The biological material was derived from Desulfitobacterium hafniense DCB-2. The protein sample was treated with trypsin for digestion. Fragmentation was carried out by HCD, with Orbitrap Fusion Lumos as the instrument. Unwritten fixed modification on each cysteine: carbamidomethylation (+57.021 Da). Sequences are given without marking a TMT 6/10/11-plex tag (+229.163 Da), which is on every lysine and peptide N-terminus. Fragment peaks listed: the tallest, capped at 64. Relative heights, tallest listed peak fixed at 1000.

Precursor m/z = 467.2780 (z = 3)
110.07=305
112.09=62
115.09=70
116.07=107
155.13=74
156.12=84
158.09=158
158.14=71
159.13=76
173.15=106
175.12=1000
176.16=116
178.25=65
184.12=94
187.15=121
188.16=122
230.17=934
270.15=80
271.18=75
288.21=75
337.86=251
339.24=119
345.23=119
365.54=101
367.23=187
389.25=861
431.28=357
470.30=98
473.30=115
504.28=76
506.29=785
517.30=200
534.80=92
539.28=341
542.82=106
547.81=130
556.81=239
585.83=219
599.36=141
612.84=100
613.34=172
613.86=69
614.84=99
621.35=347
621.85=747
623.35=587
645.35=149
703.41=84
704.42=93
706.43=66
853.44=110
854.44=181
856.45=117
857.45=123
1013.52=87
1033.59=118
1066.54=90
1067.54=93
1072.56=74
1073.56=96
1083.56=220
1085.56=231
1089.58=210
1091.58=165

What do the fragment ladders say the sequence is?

Neutral precursor mass: 1398.812 Da, from m/z 467.2780 at charge 3+.

y ions read from the C-terminal end; the starting point is water plus a proton (19.018):
y1 175.12: +156.10 = R
y2 288.21: +113.09 = L/I
y3 389.25: +101.04 = T
y4 504.28: +115.03 = D
y? 1033.59: +529.31 = unidentified residues
From: last y ion; to: whole peptide (MH+); difference: 366.23 = H with the terminal +229.16

Starting from a proton (1.007), the b series reads from the N-terminus:
b1 367.23: +366.22 = H with the terminal +229.16
b3 539.28: +172.05 = a gap, perhaps D + G

b 539.28 plus y 504.28 differs from the neutral mass plus two protons by 357.27 = K(+229.16)

From these steps alone: H<172.05>KDTLR. I and L are not distinguished.

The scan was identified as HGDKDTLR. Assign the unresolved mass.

GD accounts for the 172.05 gap (calc. 172.048).
Total: 1398.799 Da calculated, 1398.812 Da from the precursor.

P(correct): 99%
Peak assignments: 175.12 = y1; 288.21 = y2; 389.25 = y3; 504.28 = y4; 431.28 = y5++; 1033.59 = y7; 517.30 = y7++; 367.23 = b1; 184.12 = b1++; 539.28 = b3; 270.15 = b3++; 506.29 = b5++; 556.81 = b6++; 158.09 = y1-NH3; 271.18 = y2-NH3; 547.81 = b6-H2O++; 339.24 = a1; 473.30 = internal DK; 645.35 = internal GDKD; 110.07 = imm(H); 112.09 = imm(R-NH3); 230.17 = whole tag